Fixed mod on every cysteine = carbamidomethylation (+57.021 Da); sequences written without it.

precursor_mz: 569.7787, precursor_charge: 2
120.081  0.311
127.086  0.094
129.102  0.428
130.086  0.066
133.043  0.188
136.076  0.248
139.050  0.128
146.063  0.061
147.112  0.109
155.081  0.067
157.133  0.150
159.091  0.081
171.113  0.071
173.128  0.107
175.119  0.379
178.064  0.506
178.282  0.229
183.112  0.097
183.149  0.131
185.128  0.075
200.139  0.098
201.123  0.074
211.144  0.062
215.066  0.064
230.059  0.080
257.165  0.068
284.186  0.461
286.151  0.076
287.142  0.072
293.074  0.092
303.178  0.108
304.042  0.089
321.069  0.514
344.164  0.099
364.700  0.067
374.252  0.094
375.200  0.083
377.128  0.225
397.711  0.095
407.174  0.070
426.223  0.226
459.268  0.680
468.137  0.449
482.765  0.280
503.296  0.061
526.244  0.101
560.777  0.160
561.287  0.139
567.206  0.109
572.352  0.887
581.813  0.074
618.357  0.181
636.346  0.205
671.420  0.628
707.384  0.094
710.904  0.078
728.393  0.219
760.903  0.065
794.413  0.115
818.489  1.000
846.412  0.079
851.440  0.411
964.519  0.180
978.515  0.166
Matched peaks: 175.119 y1, 303.178 y2, 459.268 y4, 572.352 y5, 671.420 y6, 818.489 y7, 978.515 y8, 321.069 b2, 468.137 b3, 567.206 b4, 286.151 y2-NH3, 133.043 a1, 293.074 a2, 560.777 prec-H2O++, 171.113 int. LG, 407.174 int. CFV, 120.081 immonium F
Peptide call: CCFVLGVQR (secure)
Modifications: only the fixed ones; Monoisotopic mass: 1137.5423 Da; Precursor mass error: +0.5 ppm; Matched intensity: 46%; Bonds covered: 7 of 8; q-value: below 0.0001; Taxon: Mus musculus; Neutral mass: 1137.543 Da

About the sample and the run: Organism of origin: Mus musculus. Conditions of this sample: material: chromatoid body from testis; genotype: control (Smg6 floxed, Ngn3-Cre negative); extract: DDX4 immunoprecipitation (chromatoid body isolation). The proteins had been digested by trypsin. MS instrument: LTQ Orbitrap Elite | fragmentation: HCD.